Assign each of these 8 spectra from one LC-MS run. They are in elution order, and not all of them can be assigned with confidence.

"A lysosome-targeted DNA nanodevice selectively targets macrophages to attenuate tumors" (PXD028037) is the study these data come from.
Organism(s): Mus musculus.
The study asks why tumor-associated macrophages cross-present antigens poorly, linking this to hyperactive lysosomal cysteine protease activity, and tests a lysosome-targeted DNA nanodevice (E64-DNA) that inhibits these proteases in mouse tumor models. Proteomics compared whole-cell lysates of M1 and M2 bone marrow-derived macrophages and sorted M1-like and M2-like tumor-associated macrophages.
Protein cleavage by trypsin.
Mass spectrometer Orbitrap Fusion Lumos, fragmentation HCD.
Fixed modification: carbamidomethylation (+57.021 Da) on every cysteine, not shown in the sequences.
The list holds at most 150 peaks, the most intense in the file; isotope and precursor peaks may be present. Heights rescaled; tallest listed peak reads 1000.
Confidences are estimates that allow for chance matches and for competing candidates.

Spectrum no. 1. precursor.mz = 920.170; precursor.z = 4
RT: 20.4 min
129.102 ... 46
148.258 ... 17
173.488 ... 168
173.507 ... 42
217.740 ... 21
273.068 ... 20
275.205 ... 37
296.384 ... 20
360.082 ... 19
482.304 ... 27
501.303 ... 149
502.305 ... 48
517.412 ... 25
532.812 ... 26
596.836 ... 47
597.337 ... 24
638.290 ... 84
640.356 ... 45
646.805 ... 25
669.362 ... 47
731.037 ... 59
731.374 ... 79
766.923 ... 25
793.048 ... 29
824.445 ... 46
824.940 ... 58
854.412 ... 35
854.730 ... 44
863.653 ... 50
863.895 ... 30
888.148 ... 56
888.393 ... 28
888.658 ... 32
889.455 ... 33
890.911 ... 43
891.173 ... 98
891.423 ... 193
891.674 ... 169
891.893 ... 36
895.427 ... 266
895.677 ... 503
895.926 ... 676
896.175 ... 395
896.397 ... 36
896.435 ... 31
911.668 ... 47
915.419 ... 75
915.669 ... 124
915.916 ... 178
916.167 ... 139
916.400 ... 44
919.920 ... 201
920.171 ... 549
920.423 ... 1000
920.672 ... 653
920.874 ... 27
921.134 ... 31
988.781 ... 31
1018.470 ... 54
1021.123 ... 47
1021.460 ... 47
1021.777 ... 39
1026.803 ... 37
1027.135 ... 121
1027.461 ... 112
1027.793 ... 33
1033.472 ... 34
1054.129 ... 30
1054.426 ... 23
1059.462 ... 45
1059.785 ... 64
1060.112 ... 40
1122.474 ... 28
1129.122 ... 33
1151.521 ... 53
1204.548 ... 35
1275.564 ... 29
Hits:
1. KTAASAPPPPSEEAVSSSSEDDSGTDREDEGSISQR as its M+1 isotope | 50%
2. something else | 50%
Peaks accounted for: 891.423 -> y8, 1122.474 -> y21++, 915.419 -> prec-H2O++++, 915.669 -> prec-NH3++++, 919.920 -> prec++++, 915.916 -> prec-NH3++++ isotope, 916.167 -> prec-NH3++++ 2nd isotope, 920.171 -> prec++++ isotope, 920.423 -> prec++++ 2nd isotope, 920.672 -> prec++++ 3rd isotope

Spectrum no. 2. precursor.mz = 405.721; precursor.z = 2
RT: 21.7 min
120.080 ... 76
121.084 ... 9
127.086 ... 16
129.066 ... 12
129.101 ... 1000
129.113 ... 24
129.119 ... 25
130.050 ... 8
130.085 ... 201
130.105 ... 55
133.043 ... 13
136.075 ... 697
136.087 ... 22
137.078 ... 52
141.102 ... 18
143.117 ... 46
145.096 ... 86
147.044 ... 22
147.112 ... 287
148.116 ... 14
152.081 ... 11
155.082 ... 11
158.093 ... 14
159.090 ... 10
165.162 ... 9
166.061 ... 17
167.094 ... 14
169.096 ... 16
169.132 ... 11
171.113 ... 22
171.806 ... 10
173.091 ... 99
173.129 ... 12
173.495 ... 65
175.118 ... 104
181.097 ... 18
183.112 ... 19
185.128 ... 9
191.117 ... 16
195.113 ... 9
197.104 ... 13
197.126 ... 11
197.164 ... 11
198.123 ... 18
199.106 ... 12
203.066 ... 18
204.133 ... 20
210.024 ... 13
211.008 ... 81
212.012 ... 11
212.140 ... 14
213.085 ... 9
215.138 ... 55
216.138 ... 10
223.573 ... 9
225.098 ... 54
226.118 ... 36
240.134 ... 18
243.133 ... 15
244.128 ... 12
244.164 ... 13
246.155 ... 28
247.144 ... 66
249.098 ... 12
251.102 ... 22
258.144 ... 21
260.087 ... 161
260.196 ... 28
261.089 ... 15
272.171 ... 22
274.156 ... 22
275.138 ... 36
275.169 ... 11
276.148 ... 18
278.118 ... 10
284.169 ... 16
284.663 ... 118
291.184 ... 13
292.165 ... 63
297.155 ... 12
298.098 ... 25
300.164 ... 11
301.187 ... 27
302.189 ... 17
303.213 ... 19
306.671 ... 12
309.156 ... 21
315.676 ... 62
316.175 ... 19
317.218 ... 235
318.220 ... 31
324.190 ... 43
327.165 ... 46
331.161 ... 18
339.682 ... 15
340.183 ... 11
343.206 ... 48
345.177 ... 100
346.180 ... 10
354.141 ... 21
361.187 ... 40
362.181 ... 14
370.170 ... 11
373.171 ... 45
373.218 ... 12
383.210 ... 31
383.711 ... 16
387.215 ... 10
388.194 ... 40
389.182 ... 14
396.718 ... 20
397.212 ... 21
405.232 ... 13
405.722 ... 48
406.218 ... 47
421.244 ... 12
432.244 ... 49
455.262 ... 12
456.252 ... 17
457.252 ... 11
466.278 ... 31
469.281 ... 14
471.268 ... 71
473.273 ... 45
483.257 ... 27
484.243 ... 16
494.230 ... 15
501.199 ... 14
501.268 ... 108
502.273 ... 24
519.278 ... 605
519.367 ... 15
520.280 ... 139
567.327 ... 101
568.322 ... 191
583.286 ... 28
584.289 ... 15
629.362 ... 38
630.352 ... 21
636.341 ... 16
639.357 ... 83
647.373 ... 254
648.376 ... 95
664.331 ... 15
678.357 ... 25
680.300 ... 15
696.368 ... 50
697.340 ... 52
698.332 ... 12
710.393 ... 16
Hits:
1. YKSDGIK | 99%
Calculated monoisotopic mass: 809.4283 Da | Cleavages seen: 6 of 6 | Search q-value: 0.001 | Termini: one end was not made by the enzyme | Residues the ladder does not order: none
Peaks accounted for: 147.112 -> y1, 260.196 -> y2, 317.218 -> y3, 432.244 -> y4, 519.278 -> y5, 647.373 -> y6, 324.190 -> y6++, 292.165 -> b2, 494.230 -> b4, 664.331 -> b6, 129.101 -> y1-H2O, 130.085 -> y1-NH3, 501.268 -> y5-H2O, 629.362 -> y6-H2O, 630.352 -> y6-NH3, 315.676 -> y6-NH3++, 274.156 -> b2-H2O, 275.138 -> b2-NH3, 361.187 -> b3-H2O, 396.718 -> prec-H2O++, 397.212 -> prec-NH3++, 405.722 -> prec++, 143.117 -> internal-GI-CO, 171.113 -> internal-GI, 203.066 -> internal-SD, 260.087 -> internal-SDG, 331.161 -> internal-KSD, 373.171 -> internal-SDGI, 136.075 -> Imm-Y, 137.078 -> Imm-Y isotope, 148.116 -> y1 isotope, 261.089 -> internal-SDG isotope, 316.175 -> y6-NH3++ isotope, 318.220 -> y3 isotope, 502.273 -> y5-H2O isotope, 520.280 -> y5 isotope, 648.376 -> y6 isotope

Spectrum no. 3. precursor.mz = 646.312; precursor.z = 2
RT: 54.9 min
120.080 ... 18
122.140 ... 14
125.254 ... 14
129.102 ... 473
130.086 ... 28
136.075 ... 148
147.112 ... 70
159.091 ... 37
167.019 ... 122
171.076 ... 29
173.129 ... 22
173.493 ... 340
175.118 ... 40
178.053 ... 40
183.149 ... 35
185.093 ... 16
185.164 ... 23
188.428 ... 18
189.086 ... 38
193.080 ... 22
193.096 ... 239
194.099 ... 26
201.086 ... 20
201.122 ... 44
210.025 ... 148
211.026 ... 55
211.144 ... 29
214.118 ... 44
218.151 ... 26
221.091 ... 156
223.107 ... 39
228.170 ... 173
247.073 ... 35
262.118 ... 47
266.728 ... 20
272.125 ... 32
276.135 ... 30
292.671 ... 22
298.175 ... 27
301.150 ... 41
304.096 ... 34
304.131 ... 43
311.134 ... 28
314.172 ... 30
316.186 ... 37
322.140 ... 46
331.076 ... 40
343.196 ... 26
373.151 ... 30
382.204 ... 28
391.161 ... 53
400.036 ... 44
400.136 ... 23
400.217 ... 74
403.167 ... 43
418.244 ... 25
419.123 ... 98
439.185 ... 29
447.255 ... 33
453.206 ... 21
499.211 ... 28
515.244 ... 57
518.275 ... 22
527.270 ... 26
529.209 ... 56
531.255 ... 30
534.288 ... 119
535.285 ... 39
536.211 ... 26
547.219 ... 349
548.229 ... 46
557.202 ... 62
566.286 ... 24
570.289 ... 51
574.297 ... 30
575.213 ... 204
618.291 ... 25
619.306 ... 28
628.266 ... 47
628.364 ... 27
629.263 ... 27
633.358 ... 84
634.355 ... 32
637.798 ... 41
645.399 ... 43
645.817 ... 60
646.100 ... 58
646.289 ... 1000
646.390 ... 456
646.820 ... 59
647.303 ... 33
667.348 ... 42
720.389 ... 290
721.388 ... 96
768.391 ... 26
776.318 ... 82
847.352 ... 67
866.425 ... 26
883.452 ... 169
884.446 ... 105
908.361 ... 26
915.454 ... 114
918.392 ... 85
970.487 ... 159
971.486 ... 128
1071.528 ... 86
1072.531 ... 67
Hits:
1. GYTSYSVSNSVK | 99%
Calculated monoisotopic mass: 1290.6092 Da | Cleavages seen: 8 of 11 | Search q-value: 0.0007 | Termini: one end was not made by the enzyme | Residues the ladder does not order: G1-Y2, N9-V11
Peaks accounted for: 147.112 -> y1, 447.255 -> y4, 534.288 -> y5, 633.358 -> y6, 720.389 -> y7, 883.452 -> y8, 970.487 -> y9, 1071.528 -> y10, 221.091 -> b2, 322.140 -> b3, 129.102 -> y1-H2O, 130.086 -> y1-NH3, 228.170 -> y2-H2O, 316.186 -> y3-NH3, 866.425 -> y8-NH3, 527.270 -> y10-H2O++, 304.131 -> b3-H2O, 391.161 -> b4-H2O, 193.096 -> a2, 637.798 -> prec-NH3++, 301.150 -> internal-VSN, 439.185 -> internal-TSYS, 136.075 -> Imm-Y, 194.099 -> a2 isotope, 634.355 -> y6 isotope, 721.388 -> y7 isotope, 971.486 -> y9 isotope, 1072.531 -> y10 isotope

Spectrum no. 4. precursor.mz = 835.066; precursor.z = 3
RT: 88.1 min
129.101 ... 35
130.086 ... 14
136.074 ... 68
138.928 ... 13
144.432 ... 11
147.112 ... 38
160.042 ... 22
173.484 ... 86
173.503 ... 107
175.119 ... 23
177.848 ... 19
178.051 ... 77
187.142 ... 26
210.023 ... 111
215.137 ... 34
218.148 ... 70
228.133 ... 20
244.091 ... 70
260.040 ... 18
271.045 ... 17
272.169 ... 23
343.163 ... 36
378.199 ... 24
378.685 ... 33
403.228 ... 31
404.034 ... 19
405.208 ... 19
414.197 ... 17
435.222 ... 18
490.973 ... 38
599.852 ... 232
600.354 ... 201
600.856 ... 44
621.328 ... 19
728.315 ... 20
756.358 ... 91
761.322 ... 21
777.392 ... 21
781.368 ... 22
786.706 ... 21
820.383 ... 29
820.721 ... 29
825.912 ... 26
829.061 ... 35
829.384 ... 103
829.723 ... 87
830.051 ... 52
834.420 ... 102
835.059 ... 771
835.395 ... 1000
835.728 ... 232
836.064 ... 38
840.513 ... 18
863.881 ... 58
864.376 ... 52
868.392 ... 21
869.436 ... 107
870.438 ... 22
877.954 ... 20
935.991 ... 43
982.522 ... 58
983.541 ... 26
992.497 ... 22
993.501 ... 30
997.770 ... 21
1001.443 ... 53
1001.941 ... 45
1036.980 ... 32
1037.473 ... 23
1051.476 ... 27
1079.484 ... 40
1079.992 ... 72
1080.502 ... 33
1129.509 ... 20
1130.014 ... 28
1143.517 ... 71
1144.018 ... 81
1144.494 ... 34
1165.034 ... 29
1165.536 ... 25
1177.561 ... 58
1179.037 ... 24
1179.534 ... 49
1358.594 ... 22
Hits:
1. TSRPENAIIYSNNEDFQVGQAK with a sodium ion in place of a proton (+21.982 Da); the site is not settled | 90%
Peaks accounted for: 147.112 -> y1, 218.148 -> y2, 403.228 -> y4, 1358.594 -> y12, 761.322 -> y13++, 1079.992 -> y19++, 343.163 -> b6++, 756.358 -> b7, 378.685 -> b7++, 869.436 -> b8, 435.222 -> b8++, 982.522 -> b9, 863.881 -> b15++, 1001.443 -> b17++, 1079.484 -> b19++, 1143.517 -> b20++, 1179.037 -> b21++, 129.101 -> y1-H2O, 130.086 -> y1-NH3, 829.061 -> prec-H2O+++, 829.384 -> prec-NH3+++, 835.059 -> prec+++, 136.074 -> Imm-Y, 829.723 -> prec-NH3+++ isotope, 830.051 -> prec-NH3+++ 2nd isotope, 835.395 -> prec+++ isotope, 835.728 -> prec+++ 2nd isotope, 836.064 -> prec+++ 3rd isotope, 864.376 -> b15++ isotope, 870.438 -> b8 isotope, 1001.941 -> b17++ isotope, 1080.502 -> y19++ isotope, 1144.018 -> b20++ isotope, 1179.534 -> b21++ isotope

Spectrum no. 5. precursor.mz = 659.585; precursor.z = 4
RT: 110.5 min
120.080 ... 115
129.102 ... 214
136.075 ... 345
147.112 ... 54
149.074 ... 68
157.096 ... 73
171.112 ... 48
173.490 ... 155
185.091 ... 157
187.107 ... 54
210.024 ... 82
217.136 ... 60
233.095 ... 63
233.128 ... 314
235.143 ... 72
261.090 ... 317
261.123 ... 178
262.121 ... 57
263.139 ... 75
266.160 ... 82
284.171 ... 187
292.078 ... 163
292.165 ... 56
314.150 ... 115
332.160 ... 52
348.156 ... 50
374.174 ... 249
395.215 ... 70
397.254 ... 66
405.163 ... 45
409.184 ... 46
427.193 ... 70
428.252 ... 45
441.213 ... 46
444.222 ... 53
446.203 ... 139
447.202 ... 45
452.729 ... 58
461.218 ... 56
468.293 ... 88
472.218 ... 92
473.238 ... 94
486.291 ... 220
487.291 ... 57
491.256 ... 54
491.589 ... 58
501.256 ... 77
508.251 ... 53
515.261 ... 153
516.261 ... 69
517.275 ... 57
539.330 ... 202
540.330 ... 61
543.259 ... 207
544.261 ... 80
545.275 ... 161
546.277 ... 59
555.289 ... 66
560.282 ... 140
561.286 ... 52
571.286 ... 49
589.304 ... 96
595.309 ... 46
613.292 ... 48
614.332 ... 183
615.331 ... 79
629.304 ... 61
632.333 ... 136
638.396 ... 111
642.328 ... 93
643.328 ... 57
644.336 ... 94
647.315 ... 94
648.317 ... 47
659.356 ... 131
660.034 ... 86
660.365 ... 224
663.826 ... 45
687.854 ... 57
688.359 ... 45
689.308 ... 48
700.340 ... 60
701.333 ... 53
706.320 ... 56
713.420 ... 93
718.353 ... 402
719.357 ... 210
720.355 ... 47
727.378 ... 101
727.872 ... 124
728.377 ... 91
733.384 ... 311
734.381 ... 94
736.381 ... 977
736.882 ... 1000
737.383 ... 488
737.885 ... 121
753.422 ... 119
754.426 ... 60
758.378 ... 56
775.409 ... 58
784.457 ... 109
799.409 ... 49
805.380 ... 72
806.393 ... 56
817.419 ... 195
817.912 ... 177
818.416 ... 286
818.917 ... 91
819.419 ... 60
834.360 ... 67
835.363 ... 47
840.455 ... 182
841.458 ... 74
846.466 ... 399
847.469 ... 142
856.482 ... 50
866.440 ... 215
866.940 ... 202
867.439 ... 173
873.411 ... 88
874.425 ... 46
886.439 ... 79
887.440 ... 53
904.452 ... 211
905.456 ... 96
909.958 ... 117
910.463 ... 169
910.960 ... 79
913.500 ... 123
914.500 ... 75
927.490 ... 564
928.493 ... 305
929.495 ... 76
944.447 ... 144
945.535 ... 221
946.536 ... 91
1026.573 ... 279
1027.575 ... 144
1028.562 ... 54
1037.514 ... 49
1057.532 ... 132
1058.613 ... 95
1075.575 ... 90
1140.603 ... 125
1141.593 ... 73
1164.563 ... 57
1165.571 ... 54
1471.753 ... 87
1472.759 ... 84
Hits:
1. YKGGPGSAVSPYPSFNVSSDVAALHK | 99%
Calculated monoisotopic mass: 2634.3078 Da | Cleavages seen: 21 of 25 | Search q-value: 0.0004 | Termini: one end was not made by the enzyme | Residues the ladder does not order: Y1-K2, G3-G6
Peaks accounted for: 147.112 -> y1, 284.171 -> y2, 397.254 -> y3, 468.293 -> y4, 539.330 -> y5, 638.396 -> y6, 753.422 -> y7, 840.455 -> y8, 927.490 -> y9, 1140.603 -> y11, 644.336 -> y12++, 687.854 -> y13++, 1471.753 -> y14, 736.381 -> y14++, 491.256 -> y14+++, 866.440 -> y16++, 909.958 -> y17++, 292.165 -> b2, 560.282 -> b6, 647.315 -> b7, 718.353 -> b8, 817.419 -> b9, 904.452 -> b10, 452.729 -> b10++, 501.256 -> b11++, 1164.563 -> b12, 805.380 -> b16++, 129.102 -> y1-H2O, 266.160 -> y2-H2O, 910.463 -> y9-NH3, 727.378 -> y14-H2O++, 727.872 -> y14-NH3++, 332.160 -> b3-NH3, 543.259 -> b6-NH3, 629.304 -> b7-H2O, 700.340 -> b8-H2O, 799.409 -> b9-H2O, 886.439 -> b10-H2O, 157.096 -> internal-SP-CO, 171.112 -> internal-AV, 185.091 -> internal-SP, 187.107 -> internal-VS, 233.128 -> internal-PY-CO, 261.123 -> internal-PY, 262.121 -> internal-FN, 348.156 -> internal-SPY, 446.203 -> internal-PSFN, 545.275 -> internal-PSFNV, 706.320 -> internal-PYPSFN, 120.080 -> Imm-F, 136.075 -> Imm-Y, 447.202 -> internal-PSFN isotope, 491.589 -> y14+++ isotope, 540.330 -> y5 isotope, 544.261 -> b6-NH3 isotope, 546.277 -> internal-PSFNV isotope, 561.286 -> b6 isotope, 648.317 -> b7 isotope, 688.359 -> y13++ isotope, 719.357 -> b8 isotope, 720.355 -> b8 2nd isotope, 728.377 -> y14-NH3++ isotope, 736.882 -> y14++ isotope, 737.383 -> y14++ 2nd isotope, 737.885 -> y14++ 3rd isotope, 754.426 -> y7 isotope, 841.458 -> y8 isotope, 866.940 -> y16++ isotope, 867.439 -> y16++ 2nd isotope, 887.440 -> b10-H2O isotope, 905.456 -> b10 isotope, 928.493 -> y9 isotope, 929.495 -> y9 2nd isotope, 1165.571 -> b12 isotope, 1472.759 -> y14 isotope

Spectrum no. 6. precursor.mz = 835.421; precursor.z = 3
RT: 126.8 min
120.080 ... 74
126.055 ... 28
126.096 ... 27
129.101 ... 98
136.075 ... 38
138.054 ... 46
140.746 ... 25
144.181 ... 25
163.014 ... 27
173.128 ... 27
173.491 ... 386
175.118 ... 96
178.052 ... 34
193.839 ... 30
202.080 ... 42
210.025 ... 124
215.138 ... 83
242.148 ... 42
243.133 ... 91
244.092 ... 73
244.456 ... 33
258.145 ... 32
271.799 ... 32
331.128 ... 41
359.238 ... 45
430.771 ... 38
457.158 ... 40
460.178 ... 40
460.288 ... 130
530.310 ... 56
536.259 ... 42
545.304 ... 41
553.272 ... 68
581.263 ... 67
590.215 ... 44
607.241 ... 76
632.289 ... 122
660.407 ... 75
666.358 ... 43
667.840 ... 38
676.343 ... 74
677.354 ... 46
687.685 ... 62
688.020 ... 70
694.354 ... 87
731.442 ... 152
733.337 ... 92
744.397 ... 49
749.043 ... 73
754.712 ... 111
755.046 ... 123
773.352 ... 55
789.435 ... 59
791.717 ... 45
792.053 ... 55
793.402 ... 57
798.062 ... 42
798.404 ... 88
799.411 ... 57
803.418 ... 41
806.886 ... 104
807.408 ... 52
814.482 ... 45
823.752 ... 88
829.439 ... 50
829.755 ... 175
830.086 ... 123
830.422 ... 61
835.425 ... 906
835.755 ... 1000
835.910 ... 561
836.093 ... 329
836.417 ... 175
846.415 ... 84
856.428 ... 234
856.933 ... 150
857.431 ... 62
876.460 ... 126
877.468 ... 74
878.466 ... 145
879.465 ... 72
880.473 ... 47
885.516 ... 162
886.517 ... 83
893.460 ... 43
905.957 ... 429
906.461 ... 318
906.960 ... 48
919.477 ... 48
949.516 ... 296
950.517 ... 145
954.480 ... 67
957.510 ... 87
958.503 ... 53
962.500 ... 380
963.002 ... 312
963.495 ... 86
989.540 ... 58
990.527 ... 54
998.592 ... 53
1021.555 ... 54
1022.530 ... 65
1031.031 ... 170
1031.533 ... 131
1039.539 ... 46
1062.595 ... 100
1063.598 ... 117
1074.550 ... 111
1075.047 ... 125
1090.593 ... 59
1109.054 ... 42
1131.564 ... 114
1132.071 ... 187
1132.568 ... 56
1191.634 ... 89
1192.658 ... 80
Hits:
1. LENSHLVVVNSLEEQNFLQNR with a sodium ion in place of a proton (+21.982 Da) (unlocalised) | 90%
Peaks accounted for: 175.118 -> y1, 530.310 -> y4, 919.477 -> y7, 806.886 -> y13++, 856.428 -> y14++, 905.957 -> y15++, 962.500 -> y16++, 1031.031 -> y17++, 1074.550 -> y18++, 1131.564 -> y19++, 754.712 -> y19+++, 243.133 -> b2, 581.263 -> b5, 694.354 -> b6, 1192.658 -> b11, 793.402 -> b14++, 1022.530 -> y17-NH3++, 676.343 -> b6-H2O, 215.138 -> a2, 553.272 -> a5, 666.358 -> a6, 829.755 -> prec-NH3+++, 835.425 -> prec+++, 331.128 -> internal-ENS, 120.080 -> Imm-F, 755.046 -> y19+++ isotope, 830.086 -> prec-NH3+++ isotope, 830.422 -> prec-NH3+++ 2nd isotope, 835.755 -> prec+++ isotope, 836.093 -> prec+++ 2nd isotope, 856.933 -> y14++ isotope, 857.431 -> y14++ 2nd isotope, 906.461 -> y15++ isotope, 906.960 -> y15++ 2nd isotope, 963.002 -> y16++ isotope, 963.495 -> y16++ 2nd isotope, 1031.533 -> y17++ isotope, 1075.047 -> y18++ isotope, 1132.071 -> y19++ isotope, 1132.568 -> y19++ 2nd isotope

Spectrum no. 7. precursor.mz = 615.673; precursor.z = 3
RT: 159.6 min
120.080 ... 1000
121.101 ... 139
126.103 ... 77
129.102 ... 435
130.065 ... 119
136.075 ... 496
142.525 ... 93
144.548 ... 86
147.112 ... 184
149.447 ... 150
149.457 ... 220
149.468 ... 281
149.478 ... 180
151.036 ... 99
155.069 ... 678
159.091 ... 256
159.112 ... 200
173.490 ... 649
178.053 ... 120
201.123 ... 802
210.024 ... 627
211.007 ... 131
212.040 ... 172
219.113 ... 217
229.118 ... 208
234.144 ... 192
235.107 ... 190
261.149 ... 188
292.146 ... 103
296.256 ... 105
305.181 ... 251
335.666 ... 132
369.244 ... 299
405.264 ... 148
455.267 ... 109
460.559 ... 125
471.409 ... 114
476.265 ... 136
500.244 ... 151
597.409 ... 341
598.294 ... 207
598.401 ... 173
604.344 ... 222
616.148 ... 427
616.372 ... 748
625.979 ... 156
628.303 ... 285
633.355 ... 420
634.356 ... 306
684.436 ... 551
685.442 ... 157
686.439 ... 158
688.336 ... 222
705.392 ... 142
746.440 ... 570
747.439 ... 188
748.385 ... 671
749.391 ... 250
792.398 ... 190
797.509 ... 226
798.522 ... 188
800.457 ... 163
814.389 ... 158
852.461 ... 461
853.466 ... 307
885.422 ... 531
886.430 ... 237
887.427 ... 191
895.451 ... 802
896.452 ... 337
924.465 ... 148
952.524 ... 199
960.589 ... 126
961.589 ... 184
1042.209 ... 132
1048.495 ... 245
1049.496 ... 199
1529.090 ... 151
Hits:
1. RVEN[Deamidated]GAWAYLSPLVLR | 80%
2. something else | 20%
Peaks accounted for: 597.409 -> y5, 684.436 -> y6, 797.509 -> y7, 960.589 -> y8, 500.244 -> b4, 628.303 -> b6, 814.389 -> b7, 885.422 -> b8, 1048.495 -> b9, 120.080 -> b2-NH3++, 136.075 -> Imm-Y, 159.091 -> Imm-W, 685.442 -> y6 isotope, 886.430 -> b8 isotope, 887.427 -> b8 2nd isotope, 1049.496 -> b9 isotope

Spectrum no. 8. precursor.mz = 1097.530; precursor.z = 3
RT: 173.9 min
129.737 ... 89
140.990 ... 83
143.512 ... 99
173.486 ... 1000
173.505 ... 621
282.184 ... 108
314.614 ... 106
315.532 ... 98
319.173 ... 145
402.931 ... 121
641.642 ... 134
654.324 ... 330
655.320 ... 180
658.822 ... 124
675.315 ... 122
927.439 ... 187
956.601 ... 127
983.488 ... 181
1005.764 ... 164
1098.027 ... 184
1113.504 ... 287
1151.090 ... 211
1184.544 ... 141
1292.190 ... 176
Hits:
1. VSLEPSIMYNVTELNSVTQAGECISTFGSR as its M+1 isotope | 60%
2. something else | 40%
Peaks accounted for: 319.173 -> y3, 654.324 -> y6, 927.439 -> y8, 1113.504 -> y10, 1184.544 -> y11, 282.184 -> b3-H2O